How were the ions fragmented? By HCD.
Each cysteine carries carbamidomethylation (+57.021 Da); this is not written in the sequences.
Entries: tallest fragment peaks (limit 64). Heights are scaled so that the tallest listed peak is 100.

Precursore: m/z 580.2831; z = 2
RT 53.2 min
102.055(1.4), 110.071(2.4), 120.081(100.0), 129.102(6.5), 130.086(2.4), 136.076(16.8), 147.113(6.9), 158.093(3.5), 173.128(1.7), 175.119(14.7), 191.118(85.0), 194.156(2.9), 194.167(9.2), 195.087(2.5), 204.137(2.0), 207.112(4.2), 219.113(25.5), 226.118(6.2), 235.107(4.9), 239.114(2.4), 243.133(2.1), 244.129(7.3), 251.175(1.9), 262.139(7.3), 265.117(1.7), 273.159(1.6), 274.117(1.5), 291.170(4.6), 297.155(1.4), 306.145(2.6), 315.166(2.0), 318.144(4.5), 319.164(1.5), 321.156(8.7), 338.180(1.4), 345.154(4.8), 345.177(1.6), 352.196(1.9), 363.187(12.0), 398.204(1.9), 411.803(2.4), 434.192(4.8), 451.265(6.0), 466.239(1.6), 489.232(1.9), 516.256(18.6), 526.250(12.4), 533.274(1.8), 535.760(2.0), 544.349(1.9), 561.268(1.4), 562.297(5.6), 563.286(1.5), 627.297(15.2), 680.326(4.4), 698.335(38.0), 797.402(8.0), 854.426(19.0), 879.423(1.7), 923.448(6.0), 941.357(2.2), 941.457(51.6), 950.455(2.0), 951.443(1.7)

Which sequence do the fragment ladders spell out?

The precursor is at m/z 580.2831, its charge is 2+, and its neutral mass is 1158.552 Da.

y ions read from the C-terminal end; the starting point is water plus a proton (19.018):
y1 147.113: +128.095 = K
y2 262.139: +115.026 = D
y3 363.187: +101.048 = T
y4 526.250: +163.063 = Y
y5 627.297: +101.047 = T
y6 698.335: +71.038 = A
y7 797.402: +99.067 = V
y8 854.426: +57.024 = G
y9 941.457: +87.031 = S
The whole peptide (MH+) lies 218.10 above the last y ion, matching a gap, perhaps A + F

From the N-terminus, the b series, with one proton (1.007) as its origin:
b2 219.113: +218.106 = a gap, perhaps A + F
b3 306.145: +87.032 = S
b ion 533.274: +227.129 = a gap, perhaps A + R, or L/I + N, or Q + V

That gives [218.106]SGVATYTDK; these steps do not settle the rest.

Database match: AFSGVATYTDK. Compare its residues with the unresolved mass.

The gap of 218.106 is AF, calculated 218.106.
The peptide's calculated mass is 1158.556 Da.

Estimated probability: 0.99
Peak labels:
* 147.11 = y1 +K
* 262.14 = y2 +D
* 363.19 = y3 +T
* 526.25 = y4 +Y
* 627.30 = y5 +T
* 698.34 = y6 +A
* 797.40 = y7 +V
* 854.43 = y8 +G
* 941.46 = y9 +S
* 219.11 = b2 +AF
* 306.15 = b3 +S
* 533.27 = b6 +GVA
* 129.10 = y1-H2O
* 130.09 = y1-NH3
* 244.13 = y2-H2O
* 345.18 = y3-H2O
* 680.33 = y6-H2O
* 923.45 = y9-H2O
* 535.76 = y10-H2O 2+
* 345.15 = b4-H2O
* 191.12 = a2
* 207.11 = int(FS-CO)
* 235.11 = int(FS)
* 265.12 = int(TY)
* 315.17 = int(SGVA)
* 120.08 = imm. F
* 136.08 = imm. Y